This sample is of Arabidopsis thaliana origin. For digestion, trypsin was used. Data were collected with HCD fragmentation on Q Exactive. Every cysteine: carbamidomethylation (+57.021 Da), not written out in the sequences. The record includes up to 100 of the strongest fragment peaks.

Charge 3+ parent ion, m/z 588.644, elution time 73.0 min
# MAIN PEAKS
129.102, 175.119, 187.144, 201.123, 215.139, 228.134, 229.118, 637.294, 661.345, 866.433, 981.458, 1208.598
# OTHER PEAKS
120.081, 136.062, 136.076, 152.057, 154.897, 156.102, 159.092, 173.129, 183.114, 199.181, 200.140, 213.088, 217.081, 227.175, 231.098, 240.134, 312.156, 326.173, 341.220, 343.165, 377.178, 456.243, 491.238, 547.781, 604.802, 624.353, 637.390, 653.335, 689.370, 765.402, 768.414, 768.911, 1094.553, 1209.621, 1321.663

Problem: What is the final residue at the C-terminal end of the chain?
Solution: R, arginine.

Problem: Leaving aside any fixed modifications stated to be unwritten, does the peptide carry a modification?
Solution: No, there is none to report.

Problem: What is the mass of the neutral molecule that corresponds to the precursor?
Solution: Taking the proton mass 1.00728 off the m/z and then multiplying by 3 gives 1762.910 Da.

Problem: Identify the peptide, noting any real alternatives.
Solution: VETLLNLDTKPYSDR
Probability: 99%
Other possibilities: none

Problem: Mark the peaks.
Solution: 136.076 imm(Y), 175.119 y1, 187.144 int. TL-CO, 199.181 int. LL-CO, 200.140 int. LN-CO, 201.123 a2, 213.088 int. ET-H2O, 215.139 int. TL, 217.081 int. DT, 227.175 int. LL, 228.134 int. LN, 229.118 b2, 231.098 int. ET, 312.156 b3-H2O, 341.220 int. LLN, 343.165 int. NLD, 377.178 y3, 491.238 y8^2+, 547.781 y9^2+, 604.802 y10^2+, 637.294 y5, 661.345 y11^2+, 765.402 y6, 768.414 y13^2+, 768.911 y13^2+ 13C, 866.433 y7, 981.458 y8, 1094.553 y9, 1208.598 y10, 1321.663 y11

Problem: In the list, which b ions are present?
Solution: b2.

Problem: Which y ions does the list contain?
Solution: y1, y3, y5, y6, y7, y8, y9, y10, y11 and y13.